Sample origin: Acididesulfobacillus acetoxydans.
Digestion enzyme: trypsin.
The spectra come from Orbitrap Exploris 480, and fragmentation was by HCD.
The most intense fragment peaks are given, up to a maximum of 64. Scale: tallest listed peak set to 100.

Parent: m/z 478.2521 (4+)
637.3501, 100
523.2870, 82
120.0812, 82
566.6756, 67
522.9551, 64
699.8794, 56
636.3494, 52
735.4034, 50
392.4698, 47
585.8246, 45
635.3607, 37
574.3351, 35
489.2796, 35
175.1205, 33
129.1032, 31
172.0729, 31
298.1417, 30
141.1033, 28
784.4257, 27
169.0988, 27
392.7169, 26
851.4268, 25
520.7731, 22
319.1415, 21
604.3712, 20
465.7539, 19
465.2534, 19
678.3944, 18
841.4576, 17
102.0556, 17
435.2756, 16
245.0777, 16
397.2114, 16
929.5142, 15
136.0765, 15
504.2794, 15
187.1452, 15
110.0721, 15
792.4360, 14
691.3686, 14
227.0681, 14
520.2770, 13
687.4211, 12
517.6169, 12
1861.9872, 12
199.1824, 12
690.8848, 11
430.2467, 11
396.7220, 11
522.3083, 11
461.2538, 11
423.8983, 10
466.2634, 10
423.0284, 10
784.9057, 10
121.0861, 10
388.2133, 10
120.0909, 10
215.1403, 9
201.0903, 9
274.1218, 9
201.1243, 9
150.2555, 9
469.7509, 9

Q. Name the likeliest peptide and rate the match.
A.
1. EDVPAEVLQHNKDIFR 0.99

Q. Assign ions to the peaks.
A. a1 at 102.0556; imm(H) at 110.0721; imm(F) at 120.0812; imm(F) 13C at 121.0861; y1 at 175.1205; b2-H2O at 227.0681; b2 at 245.0777; int. PAE at 298.1417; y6-NH3 2+ at 388.2133; y13 4+ at 392.4698; y13 4+ 13C at 392.7169; y6 2+ at 396.7220; int. VPAE at 397.2114; y3 at 435.2756; y7 2+ at 465.2534; y7 2+ 13C at 465.7539; y8-H2O 2+ at 520.2770; y8-NH3 2+ at 520.7731; y13 3+ at 522.9551; y13 3+ 13C at 523.2870; y9 2+ at 585.8246; y10 2+ at 635.3607; y5 at 678.3944; y11-H2O 2+ at 690.8848; y11-NH3 2+ at 691.3686; y11 2+ at 699.8794; y12 2+ at 735.4034; y6 at 792.4360